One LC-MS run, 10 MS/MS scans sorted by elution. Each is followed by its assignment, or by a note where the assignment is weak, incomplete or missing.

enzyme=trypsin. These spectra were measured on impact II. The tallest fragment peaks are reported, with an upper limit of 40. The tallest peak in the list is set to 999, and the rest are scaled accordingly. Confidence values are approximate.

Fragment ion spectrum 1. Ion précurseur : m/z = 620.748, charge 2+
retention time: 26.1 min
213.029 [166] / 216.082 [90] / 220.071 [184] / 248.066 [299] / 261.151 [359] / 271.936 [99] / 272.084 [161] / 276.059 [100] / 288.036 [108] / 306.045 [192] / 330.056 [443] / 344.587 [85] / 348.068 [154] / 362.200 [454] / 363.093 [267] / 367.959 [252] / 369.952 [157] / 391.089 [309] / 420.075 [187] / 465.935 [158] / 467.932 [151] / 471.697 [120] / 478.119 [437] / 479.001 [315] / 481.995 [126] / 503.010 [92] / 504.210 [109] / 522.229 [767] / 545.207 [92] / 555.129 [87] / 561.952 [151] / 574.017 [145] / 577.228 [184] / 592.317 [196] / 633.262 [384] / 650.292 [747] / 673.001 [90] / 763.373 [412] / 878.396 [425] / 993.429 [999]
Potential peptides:
- SC(cam)DDIQC(cam)TGGK - 99%
Annotated peaks: y3 (261.151) | y4 (362.200) | y5 (522.229) | y6 (650.292) | y7 (763.373) | y8 (878.396) | y9 (993.429) | y10++ (577.228) | b2 (248.066) | b3 (363.093) | b4 (478.119) | y6-NH3 (633.262) | a2 (220.071) | int. C(cam)DD (391.089)

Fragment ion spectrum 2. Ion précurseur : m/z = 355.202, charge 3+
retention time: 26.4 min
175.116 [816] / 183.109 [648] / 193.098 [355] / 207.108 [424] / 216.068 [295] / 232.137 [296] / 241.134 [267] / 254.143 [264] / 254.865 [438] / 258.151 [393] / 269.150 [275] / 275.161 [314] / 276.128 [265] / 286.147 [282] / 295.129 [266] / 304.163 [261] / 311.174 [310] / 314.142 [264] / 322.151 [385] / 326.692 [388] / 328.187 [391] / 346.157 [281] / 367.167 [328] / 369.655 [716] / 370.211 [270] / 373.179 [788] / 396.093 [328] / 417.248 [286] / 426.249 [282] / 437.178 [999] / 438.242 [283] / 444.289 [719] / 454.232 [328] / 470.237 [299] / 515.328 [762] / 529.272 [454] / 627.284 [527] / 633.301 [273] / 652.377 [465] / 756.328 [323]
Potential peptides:
- QVPSHAVVAR - 98%
Annotated peaks: y1 (175.116) | y4 (444.289) | y5 (515.328) | y6 (652.377) | y6++ (326.692) | y7++ (370.211) | y3-NH3 (328.187)

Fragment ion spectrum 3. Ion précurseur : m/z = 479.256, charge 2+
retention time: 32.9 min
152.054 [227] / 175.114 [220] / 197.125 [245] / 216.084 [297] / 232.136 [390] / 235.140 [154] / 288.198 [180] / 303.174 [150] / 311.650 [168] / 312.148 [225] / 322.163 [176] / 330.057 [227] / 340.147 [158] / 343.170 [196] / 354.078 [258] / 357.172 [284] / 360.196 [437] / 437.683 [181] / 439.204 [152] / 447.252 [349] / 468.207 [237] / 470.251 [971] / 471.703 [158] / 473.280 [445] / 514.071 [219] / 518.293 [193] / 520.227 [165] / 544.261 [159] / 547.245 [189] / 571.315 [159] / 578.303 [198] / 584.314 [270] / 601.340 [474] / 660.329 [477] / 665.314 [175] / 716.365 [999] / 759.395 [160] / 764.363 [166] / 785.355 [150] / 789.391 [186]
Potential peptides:
- QLDQLQGR - 99%
Annotated peaks: y1 (175.114) | y2 (232.136) | y3 (360.196) | y4 (473.280) | y5 (601.340) | y6 (716.365) | b3 (357.172) | y3-NH3 (343.170) | y5-NH3 (584.314) | b3-NH3 (340.147) | b4-NH3 (468.207) | precursor-H2O++ (470.251)

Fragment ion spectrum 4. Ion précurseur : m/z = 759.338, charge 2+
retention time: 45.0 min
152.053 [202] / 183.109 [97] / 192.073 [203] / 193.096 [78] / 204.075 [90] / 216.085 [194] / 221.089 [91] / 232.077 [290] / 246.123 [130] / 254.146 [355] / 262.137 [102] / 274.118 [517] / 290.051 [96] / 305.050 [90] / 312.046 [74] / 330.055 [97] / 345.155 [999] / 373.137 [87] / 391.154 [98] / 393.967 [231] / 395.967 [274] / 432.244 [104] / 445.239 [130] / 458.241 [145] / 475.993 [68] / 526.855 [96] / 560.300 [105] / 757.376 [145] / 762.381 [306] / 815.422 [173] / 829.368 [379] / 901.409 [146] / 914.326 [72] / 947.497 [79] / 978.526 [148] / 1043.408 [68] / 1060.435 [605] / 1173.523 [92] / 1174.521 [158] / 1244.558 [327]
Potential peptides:
- LC(cam)ALC(cam)AGD(-h2o)DQGLDK - 45%
- LC(cam)ALC(cam)AGDD(-h2o)QGLDK - 45%
Same sequence; the site is what is uncertain.
Annotated peaks (top candidate): y2 (262.137) | y4 (432.244) | y5 (560.300) | y8 (829.368) | y10 (1060.435) | y11 (1173.523) | y12 (1244.558) | b2 (274.118) | b3 (345.155) | b4 (458.241) | y10-NH3 (1043.408) | a2 (246.123)

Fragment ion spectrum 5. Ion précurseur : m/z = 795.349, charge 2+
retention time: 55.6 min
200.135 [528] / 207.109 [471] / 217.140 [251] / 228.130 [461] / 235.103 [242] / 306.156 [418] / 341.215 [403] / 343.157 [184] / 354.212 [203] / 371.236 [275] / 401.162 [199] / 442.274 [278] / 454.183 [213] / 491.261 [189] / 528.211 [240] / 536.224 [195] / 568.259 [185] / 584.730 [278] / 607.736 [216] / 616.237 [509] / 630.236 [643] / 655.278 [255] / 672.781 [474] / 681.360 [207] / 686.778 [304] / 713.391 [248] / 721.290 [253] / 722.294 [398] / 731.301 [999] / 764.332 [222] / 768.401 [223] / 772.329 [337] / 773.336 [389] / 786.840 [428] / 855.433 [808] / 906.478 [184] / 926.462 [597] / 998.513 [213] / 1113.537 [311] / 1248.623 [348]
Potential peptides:
- NLLFNDNTEC(cam)LAK, carrying a calcium ion in place of two protons (+37.947 Da) at an undetermined site - 40%
Annotated peaks: y4 (491.261) | b3 (341.215) | y10-H2O++ (616.237) | y11-H2O++ (672.781) | a2 (200.135) | precursor-NH3++ (786.840)

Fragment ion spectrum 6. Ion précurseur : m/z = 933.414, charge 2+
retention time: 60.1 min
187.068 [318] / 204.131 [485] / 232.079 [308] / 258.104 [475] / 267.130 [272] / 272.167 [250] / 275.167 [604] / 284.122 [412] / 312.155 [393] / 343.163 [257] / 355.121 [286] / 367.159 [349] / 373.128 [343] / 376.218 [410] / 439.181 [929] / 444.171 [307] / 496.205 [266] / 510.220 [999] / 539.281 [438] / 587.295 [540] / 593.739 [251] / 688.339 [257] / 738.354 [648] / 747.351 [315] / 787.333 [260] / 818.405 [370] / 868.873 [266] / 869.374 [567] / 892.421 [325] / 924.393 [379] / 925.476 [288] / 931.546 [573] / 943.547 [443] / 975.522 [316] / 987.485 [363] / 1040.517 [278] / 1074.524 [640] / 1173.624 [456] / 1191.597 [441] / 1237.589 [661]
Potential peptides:
- GEADALNLDGGYIYTAGK, carrying a calcium ion in place of two protons (+37.947 Da) at an undetermined site - 40%
Annotated peaks: y2 (204.131) | y3 (275.167) | y4 (376.218) | y5 (539.281) | y14++ (747.351) | b2 (187.068) | b3 (258.104) | b4 (373.128) | b5 (444.171) | y14-H2O++ (738.354) | b4-H2O (355.121) | precursor-H2O++ (924.393)

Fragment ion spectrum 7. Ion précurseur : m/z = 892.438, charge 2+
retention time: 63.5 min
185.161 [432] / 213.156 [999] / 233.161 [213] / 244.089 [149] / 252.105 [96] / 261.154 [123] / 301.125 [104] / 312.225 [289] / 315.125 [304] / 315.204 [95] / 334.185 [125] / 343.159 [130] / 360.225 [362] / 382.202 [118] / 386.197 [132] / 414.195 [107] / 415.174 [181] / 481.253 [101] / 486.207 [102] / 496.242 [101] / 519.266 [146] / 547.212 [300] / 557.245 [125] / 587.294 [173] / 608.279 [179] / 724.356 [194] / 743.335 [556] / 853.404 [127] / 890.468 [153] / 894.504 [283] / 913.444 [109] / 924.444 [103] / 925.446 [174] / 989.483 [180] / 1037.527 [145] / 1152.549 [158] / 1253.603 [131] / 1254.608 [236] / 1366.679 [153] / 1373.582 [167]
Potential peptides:
- VIVVGC(cam)ENGLPVHFDE - 90%
Annotated peaks: y4 (547.212) | y6 (743.335) | y8 (913.444) | y12 (1373.582) | b2 (213.156) | b3 (312.225) | int. PVH (334.185) | int. ENGL (414.195) | int. PVHF (481.253)

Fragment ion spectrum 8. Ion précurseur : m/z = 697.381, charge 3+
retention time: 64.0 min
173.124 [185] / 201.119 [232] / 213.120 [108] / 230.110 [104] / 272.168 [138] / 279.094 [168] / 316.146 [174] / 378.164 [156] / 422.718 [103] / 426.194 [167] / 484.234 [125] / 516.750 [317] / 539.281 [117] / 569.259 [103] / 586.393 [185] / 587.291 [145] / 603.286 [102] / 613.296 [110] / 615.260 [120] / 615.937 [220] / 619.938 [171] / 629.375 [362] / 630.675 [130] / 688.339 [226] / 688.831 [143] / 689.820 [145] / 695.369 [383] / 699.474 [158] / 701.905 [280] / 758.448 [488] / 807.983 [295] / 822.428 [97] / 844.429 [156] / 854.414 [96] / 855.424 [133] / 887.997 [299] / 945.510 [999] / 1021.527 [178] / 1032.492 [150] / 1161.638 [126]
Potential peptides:
- SLDC(cam)VLRPTEGYLAVAVVK - 90%
Annotated peaks: y6 (586.393) | y7 (699.474) | y13++ (701.905) | y14++ (758.448) | y15++ (807.983) | y16++ (887.997) | y17++ (945.510) | y17+++ (630.675) | b3 (316.146) | b6 (688.339) | b7 (844.429) | b7++ (422.718)

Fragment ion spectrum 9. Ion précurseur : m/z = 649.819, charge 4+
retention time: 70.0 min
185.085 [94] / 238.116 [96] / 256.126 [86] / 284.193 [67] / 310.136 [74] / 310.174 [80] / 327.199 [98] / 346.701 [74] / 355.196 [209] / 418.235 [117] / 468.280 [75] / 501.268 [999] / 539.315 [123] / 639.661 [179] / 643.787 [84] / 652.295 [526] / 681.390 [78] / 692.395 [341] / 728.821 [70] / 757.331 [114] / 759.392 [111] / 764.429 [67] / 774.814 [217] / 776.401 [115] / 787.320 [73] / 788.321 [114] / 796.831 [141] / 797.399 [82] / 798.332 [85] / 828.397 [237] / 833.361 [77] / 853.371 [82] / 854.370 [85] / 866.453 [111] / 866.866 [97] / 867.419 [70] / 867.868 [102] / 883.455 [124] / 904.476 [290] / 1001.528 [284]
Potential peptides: unidentified

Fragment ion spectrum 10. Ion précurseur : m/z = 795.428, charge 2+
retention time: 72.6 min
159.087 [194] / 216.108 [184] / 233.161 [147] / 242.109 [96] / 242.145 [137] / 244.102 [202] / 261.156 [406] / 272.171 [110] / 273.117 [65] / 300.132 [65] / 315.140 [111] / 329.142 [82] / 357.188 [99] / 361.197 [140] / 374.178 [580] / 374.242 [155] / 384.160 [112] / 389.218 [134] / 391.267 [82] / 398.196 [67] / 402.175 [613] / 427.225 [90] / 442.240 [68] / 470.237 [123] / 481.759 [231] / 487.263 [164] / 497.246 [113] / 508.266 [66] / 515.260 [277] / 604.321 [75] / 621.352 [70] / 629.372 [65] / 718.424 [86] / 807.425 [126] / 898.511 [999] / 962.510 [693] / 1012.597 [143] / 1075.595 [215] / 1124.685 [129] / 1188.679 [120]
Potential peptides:
- SAGWIIPM(ox)GILRPY - 85%
Annotated peaks: y6 (718.424) | y8 (962.510) | y8++ (481.759) | y9 (1075.595) | y10 (1188.679) | b4 (402.175) | b5 (515.260) | y8-CH4SO (898.511) | y10-CH4SO (1124.685) | b5-H2O (497.246) | a4 (374.178) | a5 (487.263)